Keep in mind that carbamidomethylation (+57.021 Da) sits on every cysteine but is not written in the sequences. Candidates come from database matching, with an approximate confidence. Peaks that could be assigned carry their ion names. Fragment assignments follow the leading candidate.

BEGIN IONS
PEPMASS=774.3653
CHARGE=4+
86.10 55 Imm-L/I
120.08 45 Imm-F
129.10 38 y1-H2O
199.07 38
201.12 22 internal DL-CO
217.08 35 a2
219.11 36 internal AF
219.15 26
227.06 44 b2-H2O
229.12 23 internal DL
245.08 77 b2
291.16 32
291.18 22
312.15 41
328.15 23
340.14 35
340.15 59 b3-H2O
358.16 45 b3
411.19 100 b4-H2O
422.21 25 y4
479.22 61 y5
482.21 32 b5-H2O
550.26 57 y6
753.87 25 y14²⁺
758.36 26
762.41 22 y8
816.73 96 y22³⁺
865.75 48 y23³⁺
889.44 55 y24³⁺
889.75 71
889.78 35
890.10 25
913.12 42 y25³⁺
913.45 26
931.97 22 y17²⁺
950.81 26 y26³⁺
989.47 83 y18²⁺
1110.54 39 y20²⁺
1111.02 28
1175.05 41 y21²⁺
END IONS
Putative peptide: EDLAAFVEELDKVESQEREDVLAGMSGK
Est. probability: 99%
Other candidates: none
Mods: none
Molecular formula: C131H212N34O50S
Calculated monoisotopic mass: 3093.4812 Da
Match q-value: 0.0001
Taxon: Homo sapiens
Precursor neutral mass: 3093.432 Da
Order not fixed by the main ion series: E1-D2, E9-L10, K12-E14, S15-D20, V21-L22, M25-K28

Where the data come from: The sample under study is from Homo sapiens. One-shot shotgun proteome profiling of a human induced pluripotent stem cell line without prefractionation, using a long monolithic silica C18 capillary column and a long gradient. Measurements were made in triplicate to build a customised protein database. The sample: strain: 201B7 induced pluripotent stem cell line (passage 32); material: cell lysate tryptic digest. Proteolysis was carried out with trypsin. The peptides were measured on TripleTOF 5600.